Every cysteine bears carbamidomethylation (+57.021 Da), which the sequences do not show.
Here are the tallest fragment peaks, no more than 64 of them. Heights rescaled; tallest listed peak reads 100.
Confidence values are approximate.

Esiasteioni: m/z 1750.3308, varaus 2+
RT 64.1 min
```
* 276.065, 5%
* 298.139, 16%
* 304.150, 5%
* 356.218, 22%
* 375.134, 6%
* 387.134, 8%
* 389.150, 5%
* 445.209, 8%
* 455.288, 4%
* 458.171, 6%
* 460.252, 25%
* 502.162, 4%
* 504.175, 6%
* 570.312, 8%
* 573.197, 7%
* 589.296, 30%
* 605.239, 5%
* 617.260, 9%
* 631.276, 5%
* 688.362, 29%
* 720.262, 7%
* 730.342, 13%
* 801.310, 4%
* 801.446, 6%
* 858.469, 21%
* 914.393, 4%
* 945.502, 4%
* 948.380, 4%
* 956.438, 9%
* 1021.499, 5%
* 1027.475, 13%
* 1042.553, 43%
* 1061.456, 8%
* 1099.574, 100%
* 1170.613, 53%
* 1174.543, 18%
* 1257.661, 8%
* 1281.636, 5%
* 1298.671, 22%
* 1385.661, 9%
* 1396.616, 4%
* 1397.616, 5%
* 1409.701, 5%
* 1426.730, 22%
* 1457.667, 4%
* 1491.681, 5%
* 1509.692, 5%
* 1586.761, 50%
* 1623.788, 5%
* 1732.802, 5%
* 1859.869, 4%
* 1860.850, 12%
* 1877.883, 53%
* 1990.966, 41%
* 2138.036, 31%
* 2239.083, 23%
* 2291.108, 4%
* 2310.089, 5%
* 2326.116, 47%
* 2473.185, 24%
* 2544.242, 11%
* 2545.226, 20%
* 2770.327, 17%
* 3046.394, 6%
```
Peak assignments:
- 304.150: y3+
- 460.252: y4+
- 589.296: y5+
- 688.362: y6+
- 801.446: y7+
- 858.469: y8+
- 945.502: y9+
- 1042.553: y10+
- 1099.574: y11+
- 1170.613: y12+
- 1298.671: y13+
- 1426.730: y14+
- 1586.761: y15+
- 1877.883: y17+
- 1990.966: y18+
- 2138.036: y19+
- 2239.083: y20+
- 2326.116: y21+
- 2473.185: y22+
- 2770.327: y25+
- 1385.661: y25++
- 356.218: b3+
- 455.288: b4+
- 570.312: b5+
- 730.342: b6+
- 956.438: b8+
- 1027.475: b9+
- 1174.543: b10+
- 1509.692: b13+
- 1281.636: y13-NH3+
- 1409.701: y14-NH3+
- 1859.869: y17-H2O+
- 1860.850: y17-NH3+
- 1491.681: b13-H2O+
- 276.065: int. DC
- 298.139: int. PEA
- 375.134: int. VDC
- 387.134: int. CPE
- 445.209: int. PEAF
- 458.171: int. CPEA
- 502.162: int. DCPE
- 504.175: int. EVDC
Shortlist:
* IIEVDCPEAFSTFLQYCQQAGPSGLVERPTS (99%)
PTMs: only the fixed ones
Molecular formula: C153H235N39O51S2
Mass error: +1.0 ppm
Share of listed intensity explained: 86%
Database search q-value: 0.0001
Source protein: Slr0398 protein (slr0398, P74428)
Location: 131-161
Organism: Synechocystis sp.
Residues whose order the peaks leave open: I1-E3, P7-E8, Q15-Y16, P29-S31

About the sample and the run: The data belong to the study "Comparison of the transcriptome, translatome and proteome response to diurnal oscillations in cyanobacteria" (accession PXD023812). Biological source: Synechocystis sp. PCC 6803 substr. GT-I. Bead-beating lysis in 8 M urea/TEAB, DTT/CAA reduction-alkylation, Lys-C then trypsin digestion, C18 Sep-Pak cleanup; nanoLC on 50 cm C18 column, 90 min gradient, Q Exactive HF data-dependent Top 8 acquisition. Sample conditions: strain: PCC 6803 substrain GT-I; material: cells; medium: BG-11; setting: turbidostat photobioreactor, artificial day-night light regime, 7% CO2. Cleaved with trypsin. Instrument used: Q Exactive HF. Fragmentation used: HCD.